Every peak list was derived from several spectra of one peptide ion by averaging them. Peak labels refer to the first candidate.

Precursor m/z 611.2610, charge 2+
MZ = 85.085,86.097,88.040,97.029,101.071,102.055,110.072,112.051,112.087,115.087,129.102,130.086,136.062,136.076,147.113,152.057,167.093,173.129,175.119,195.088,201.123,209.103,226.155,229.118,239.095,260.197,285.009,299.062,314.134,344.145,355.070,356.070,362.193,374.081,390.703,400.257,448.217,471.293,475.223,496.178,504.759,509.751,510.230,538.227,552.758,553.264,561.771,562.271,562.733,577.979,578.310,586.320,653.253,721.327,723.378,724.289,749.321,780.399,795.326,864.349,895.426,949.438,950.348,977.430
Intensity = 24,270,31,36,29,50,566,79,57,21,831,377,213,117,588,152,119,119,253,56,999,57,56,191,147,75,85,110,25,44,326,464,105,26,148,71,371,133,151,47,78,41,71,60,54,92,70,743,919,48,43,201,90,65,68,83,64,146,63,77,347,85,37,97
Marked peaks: 147.11 = y1 +K; 260.20 = y2 +I; 229.12 = b2 +DI; 344.15 = b3 +D; 538.23 = b5 +GH; 653.25 = b6 +D; 724.29 = b7 +A; 795.33 = b8 +A; 129.10 = y1-H2O; 130.09 = y1-NH3; 400.26 = y4-H3PO4; 471.29 = y5-H3PO4; 586.32 = y6-H3PO4; 723.38 = y7-H3PO4; 362.19 = y7-H3PO4++; 780.40 = y8-H3PO4; 390.70 = y8-H3PO4++; 895.43 = y9-H3PO4; 448.22 = y9-H3PO4++; 504.76 = y10-H3PO4++; 864.35 = b9-H3PO4; 977.43 = b10-H3PO4; 88.04 = a1; 201.12 = a2; 510.23 = a5; 562.27 = prec-H3PO4++; 167.09 = internal GH-CO; 195.09 = internal GH; 86.10 = Imm-L/I; 110.07 = Imm-H
Plausible peptides: {"DIDGHDAAS[+79.9663]IK": "99%"}
Mods: phosphorylation on S9 | Elemental formula: C47H77N14O22P | Calculated monoisotopic mass: 1220.5074 Da | Matched intensity: 63% | Backbone bonds with an ion: 8 of 10 | Protein match: Transketolase 1 (tktA, P27302) | Protein positions: 215-225 | Taxon: Escherichia coli | Order not fixed by the main ion series: D1-I2, G4-H5

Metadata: Origin (species): Escherichia coli. Note that fragmentation was by HCD.